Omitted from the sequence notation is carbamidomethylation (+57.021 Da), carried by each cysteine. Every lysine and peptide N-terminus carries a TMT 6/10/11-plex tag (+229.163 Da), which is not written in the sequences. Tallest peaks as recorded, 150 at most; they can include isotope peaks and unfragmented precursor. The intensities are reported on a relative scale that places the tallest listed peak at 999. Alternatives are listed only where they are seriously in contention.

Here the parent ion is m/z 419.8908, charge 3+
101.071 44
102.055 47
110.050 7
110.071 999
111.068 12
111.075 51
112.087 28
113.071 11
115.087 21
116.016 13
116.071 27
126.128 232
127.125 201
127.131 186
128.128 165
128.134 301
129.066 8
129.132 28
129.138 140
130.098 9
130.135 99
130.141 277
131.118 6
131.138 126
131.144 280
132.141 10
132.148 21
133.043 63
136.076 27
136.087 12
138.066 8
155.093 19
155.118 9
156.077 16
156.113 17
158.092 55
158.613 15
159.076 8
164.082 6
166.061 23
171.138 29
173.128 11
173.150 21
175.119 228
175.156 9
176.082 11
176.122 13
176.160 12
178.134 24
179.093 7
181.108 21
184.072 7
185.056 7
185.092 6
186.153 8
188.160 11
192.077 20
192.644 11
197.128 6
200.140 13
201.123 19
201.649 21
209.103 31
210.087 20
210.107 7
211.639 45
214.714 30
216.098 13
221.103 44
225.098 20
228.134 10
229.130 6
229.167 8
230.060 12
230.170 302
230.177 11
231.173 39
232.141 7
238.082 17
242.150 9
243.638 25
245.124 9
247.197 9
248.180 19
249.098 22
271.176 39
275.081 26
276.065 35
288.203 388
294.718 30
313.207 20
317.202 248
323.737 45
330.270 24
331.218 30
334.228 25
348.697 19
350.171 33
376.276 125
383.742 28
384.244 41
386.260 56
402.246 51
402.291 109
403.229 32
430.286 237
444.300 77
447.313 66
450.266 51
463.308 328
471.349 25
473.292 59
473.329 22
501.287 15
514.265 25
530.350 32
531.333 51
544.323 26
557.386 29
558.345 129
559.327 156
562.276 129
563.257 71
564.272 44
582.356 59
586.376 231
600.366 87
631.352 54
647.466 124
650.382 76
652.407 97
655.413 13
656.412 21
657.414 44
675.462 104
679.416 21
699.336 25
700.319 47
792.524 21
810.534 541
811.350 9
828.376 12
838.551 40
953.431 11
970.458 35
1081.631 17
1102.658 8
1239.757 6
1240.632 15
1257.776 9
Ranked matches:
  SIQ[Deamidated]HCNIR (confidence 0.90)
  SIQHCN[Deamidated]IR (confidence 0.10)
The doubt is over which residue is modified.
Formula: C49[13C]4H89N16[15N]O16S; Theoretical neutral mass: 1256.6498 Da; Mass error: +0.6 ppm; Intensity explained: 56%; Protein's organism: Homo sapiens; Neutral mass: 1256.651 Da; Residues the ladder does not order: none
Peaks accounted for (first sequence): imm. H (110.071), imm. H 13C (111.075), imm. R-NH3 (112.087), reporter ion (126.128), reporter ion (127.125), reporter ion (127.131), reporter ion (128.128), reporter ion (128.134), reporter ion (129.132), reporter ion (129.138), reporter ion (130.135), reporter ion (130.141), reporter ion (131.138), reporter ion (131.144), reporter ion 13C (132.141), reporter ion 13C (132.148), imm. C(cam) (133.043), y1-NH3 (158.092), y1 (175.119), y1 13C (176.122), whole tag (230.170), whole tag 13C (231.173), y2-NH3 (271.176), y2 (288.203), b1 (317.202), b4 2+ (348.697), y5 2+ (350.171), y3 (402.246), a2 (402.291), b2 (430.286), a3 (531.333), b3 (559.327), y4 (562.276), y5 (699.336), y6-NH3 (811.350), y6 (828.376), b6-NH3 (953.431), b6 (970.458)

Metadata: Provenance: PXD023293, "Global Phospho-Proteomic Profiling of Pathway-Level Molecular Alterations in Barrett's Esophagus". Sample source (organism): Homo sapiens. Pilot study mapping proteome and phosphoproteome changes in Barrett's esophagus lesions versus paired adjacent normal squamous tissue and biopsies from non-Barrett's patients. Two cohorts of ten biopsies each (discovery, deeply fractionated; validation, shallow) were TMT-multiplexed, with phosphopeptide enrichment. Experimental condition: material: esophageal biopsy; multiplexed: Barrett's esophagus, paired adjacent normal and non-Barrett's control biopsies. Proteolytic enzyme: trypsin. The spectra were recorded on Q Exactive HF-X. Note that fragments of known charge are reported as if singly charged.